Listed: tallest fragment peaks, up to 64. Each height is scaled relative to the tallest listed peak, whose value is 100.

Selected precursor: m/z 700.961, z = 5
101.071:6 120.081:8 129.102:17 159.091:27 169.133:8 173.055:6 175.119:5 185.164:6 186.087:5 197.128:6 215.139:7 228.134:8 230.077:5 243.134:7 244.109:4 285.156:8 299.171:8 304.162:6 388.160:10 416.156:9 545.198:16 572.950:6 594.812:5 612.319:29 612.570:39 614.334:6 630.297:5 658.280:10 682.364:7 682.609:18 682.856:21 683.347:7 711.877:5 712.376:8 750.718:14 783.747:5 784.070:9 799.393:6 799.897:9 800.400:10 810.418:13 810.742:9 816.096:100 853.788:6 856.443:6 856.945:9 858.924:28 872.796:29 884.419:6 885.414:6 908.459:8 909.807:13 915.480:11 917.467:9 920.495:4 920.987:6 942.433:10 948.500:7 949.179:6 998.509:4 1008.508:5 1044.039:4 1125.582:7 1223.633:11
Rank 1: DGGWEIVQGLPVDAFSREKIDATVNELKEER
Probability correct: 99%
Calculated mass: 3499.7583 Da
Matched intensity: 55%
Protein's organism: Akkermansia muciniphila
Assignments:
ion	m/z
Imm-Q	101.07
Imm-F	120.08
Imm-W	159.09
internal-PV-CO	169.13
b2	173.06
y1	175.12
internal-QG	186.09
internal-PV	197.13
internal-EI-CO	215.14
internal-VQ	228.13
b3	230.08
internal-EI	243.13
internal-GW	244.11
internal-VQG	285.16
internal-QGL	299.17
y2	304.16
a4	388.16
b4	416.16
b5	545.20
y10++	594.81
b6	658.28
y18+++	712.38
y19+++	750.72
y20+++	783.75
y21+++	816.10
y22+++	853.79
y23+++	872.80
b8	885.41
y15++	915.48
y7	917.47
b9	942.43
y25+++	948.50
y19++	1125.58
y21++	1223.63

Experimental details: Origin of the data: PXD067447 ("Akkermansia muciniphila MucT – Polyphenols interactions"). Sample species: Akkermansia muciniphila ATCC BAA-835. Recorded for this sample: strain: MucT (ATCC BAA-835); material: cells; medium: basal medium; treatment: vehicle control; time: 21 h. The digest was prepared with trypsin. Spectra from Orbitrap Exploris 480, fragmentation method HCD.